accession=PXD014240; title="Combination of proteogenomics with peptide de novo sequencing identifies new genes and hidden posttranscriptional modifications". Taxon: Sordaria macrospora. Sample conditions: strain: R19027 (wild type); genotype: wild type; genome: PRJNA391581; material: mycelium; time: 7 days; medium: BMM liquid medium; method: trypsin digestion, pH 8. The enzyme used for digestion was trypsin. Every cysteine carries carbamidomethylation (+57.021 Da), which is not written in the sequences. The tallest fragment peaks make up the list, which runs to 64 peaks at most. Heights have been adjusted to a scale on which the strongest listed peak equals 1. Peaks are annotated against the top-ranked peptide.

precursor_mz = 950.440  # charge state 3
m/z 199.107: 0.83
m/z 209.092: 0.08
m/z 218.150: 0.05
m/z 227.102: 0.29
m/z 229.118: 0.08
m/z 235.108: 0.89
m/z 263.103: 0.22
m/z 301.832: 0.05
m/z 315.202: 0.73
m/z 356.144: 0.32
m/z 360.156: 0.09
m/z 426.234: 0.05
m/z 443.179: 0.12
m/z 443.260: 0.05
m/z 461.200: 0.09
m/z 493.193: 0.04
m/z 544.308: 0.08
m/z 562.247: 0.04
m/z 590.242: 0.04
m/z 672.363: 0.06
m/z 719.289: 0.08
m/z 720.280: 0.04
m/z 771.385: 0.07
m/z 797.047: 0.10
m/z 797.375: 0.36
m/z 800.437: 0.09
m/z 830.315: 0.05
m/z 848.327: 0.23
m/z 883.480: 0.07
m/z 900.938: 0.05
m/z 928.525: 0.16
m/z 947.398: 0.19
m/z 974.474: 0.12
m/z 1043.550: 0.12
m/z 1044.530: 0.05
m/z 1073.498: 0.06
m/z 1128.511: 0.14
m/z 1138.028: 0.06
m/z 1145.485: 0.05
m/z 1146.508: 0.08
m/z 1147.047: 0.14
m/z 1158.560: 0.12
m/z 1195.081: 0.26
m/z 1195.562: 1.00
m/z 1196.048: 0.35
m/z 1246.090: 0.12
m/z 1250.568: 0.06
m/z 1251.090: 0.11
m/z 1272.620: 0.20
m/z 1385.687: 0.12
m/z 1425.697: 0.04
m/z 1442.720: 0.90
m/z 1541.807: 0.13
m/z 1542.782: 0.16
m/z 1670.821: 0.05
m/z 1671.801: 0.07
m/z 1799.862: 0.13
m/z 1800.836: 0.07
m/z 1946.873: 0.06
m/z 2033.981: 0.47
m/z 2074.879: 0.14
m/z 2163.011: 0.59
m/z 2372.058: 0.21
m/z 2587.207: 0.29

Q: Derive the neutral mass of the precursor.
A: 2848.298 Da [(m/z − 1.00728) × 3].

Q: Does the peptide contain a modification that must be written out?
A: No, there is none to report.

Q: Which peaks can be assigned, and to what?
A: {"y(2)": 218.15, "y(3)": 315.20, "y(4)": 443.26, "y(5)": 544.31, "y(6)": 672.36, "y(7)": 800.44, "y(8)": 928.53, "y(9)": 1043.55, "y(10)": 1158.56, "y(11)": 1272.62, "y(12)": 1385.69, "y(13)": 1442.72, "y(14)": 1541.81, "y(14)^2+": 771.39, "y(15)": 1670.82, "y(16)": 1799.86, "y(18)": 2033.98, "y(19)": 2163.01, "y(21)^2+": 1195.08, "y(23)": 2587.21, "b(2)": 263.10, "b(3)": 360.16, "b(4)": 461.20, "y(4)-NH3": 426.23, "y(13)-NH3": 1425.70, "y(19)-NH3^2+": 1073.50, "y(20)-NH3^2+": 1138.03, "y(21)-NH3": 2372.06, "a(2)": 235.11, "PT internal": 199.11, "PE-H2O internal": 209.09, "PE internal": 227.10, "EV internal": 229.12, "PEE internal": 356.14, "PEES internal": 443.18, "EESF internal": 493.19, "PEESF internal": 590.24, "PEESFE internal": 719.29}

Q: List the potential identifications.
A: DFPTPEESFEEVGLNDDKQQTQPAK (99%)